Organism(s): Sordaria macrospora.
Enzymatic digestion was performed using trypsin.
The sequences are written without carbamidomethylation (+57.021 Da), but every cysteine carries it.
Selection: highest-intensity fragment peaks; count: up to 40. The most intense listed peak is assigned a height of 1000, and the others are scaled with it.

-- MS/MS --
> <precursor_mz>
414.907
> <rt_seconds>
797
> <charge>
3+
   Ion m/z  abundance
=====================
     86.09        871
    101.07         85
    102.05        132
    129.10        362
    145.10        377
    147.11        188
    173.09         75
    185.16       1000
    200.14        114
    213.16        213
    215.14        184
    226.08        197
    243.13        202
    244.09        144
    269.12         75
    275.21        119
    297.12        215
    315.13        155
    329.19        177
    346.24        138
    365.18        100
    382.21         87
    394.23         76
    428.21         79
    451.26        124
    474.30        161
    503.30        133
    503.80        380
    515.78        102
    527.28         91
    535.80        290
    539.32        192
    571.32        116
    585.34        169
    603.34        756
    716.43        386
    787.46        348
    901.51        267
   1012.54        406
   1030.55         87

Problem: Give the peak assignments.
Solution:
- y1 +K, 147.11
- y2 +K, 275.21
- y3 +A, 346.24
- y4 +Q, 474.30
- y5 +E, 603.34
- y6 +I, 716.43
- y7 +A, 787.46
- y7(2+), 394.23
- y8 +N, 901.51
- y8(2+), 451.26
- y9 +E, 1030.55
- y9(2+), 515.78
- b2 +VI, 213.16
- b5 +ENA, 527.28
- y1-H2O, 129.10
- y5-H2O, 585.34
- y9-H2O, 1012.54
- a2, 185.16
- int(AK), 200.14
- int(IE-CO), 215.14
- int(EN-H2O), 226.08
- int(IE), 243.13
- int(EN), 244.09
- int(ENA-H2O), 297.12
- int(ENA), 315.13
- int(IENA), 428.21
- imm(Q), 101.07
- imm(E), 102.05

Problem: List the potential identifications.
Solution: {"VIENAIEQAKK": "99%"}

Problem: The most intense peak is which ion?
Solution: For m/z 185.16, the assignment is a2: the first 2 residues (VI), charge 1+, minus CO.